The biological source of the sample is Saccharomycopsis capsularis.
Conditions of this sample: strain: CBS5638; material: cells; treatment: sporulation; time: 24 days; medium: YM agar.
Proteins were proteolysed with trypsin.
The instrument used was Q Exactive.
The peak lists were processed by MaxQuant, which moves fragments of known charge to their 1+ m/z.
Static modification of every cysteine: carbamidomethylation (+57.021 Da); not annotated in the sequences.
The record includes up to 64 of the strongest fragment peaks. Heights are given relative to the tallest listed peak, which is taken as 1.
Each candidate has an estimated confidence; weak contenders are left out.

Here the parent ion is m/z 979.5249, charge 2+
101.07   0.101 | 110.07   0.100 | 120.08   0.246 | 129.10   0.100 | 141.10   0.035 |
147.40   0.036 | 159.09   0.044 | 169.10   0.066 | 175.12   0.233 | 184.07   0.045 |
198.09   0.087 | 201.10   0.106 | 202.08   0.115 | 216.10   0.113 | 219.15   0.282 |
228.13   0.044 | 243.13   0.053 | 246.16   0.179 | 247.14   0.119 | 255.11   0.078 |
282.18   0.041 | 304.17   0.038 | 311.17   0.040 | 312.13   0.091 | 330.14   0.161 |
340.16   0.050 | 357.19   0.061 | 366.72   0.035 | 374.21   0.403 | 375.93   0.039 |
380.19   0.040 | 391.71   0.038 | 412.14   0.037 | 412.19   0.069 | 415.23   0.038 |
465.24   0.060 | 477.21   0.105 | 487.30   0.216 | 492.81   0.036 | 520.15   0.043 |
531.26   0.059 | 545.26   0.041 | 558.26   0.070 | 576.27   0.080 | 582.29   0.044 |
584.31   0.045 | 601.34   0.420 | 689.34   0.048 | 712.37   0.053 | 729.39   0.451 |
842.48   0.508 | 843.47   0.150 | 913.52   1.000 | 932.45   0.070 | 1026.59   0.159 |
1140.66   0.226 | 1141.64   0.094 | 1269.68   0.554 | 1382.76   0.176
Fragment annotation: y1 +R (175.12), y2 +A (246.16), y3 +Q (374.21), y4 +I (487.30), y5 +N (601.34), y6 +Q (729.39), y7 +L (842.48), y8 +A (913.52), y9 +L (1026.59), y11 +EN (1269.68), b9 (932.45), y6-NH3 (712.37), b4-H2O (357.19), int(GGS-H2O) (184.07), int(SQ-H2O) (198.09), int(GGS) (202.08), int(SQ) (216.10), int(QV) (228.13), int(GGSQ) (330.14), imm(Q) (101.07), imm(F) (120.08)
Possible peptides:
#1 IFGGSQVENLALQNIQAR, firm
Modified residues: none; Precursor mass error: -1.5 ppm; Matched intensity: 65%; Backbone bonds with an ion: 10 of 17; Protein match: Glutamine-dependent NAD(+) synthetase (DASC09_002430, A0AAV5QDU1); Residues: 476-493; Order not fixed by the main ion series: I1-V7, E8-N9